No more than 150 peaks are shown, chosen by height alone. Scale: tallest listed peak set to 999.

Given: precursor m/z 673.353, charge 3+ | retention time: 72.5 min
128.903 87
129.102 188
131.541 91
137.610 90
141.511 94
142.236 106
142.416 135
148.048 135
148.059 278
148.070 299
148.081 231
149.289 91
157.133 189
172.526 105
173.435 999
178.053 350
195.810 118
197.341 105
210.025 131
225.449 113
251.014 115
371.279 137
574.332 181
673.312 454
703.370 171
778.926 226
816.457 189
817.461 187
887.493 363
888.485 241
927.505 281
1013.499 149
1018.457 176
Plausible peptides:
1. MDSKPLMGSAIALESKPSR [probable]
Modified residues: none
Formula: C85H148N24O28S2
Theoretical neutral mass: 2017.0336 Da
Explained intensity: 22%
Bond coverage: 6 of 18
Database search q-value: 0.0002
From protein: Acrosomal protein KIAA1210 (Kiaa1210, E9Q0C6)
Location: 996-1014
Residues whose order the peaks leave open: M1-K4, P5-A10, S15-R19
Assignments:
ion	m/z
y5	574.33
y6	703.37
y7	816.46
y8	887.49
y15++	778.93
b10	1018.46
y7 isotope	817.46

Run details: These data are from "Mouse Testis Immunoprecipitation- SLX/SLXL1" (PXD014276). Taxon: Mus musculus. The sample: material: testis lysate; treatment: SLX/SLXL1 antibody immunoprecipitation. Protease: trypsin. MS2 fragmentation method: HCD.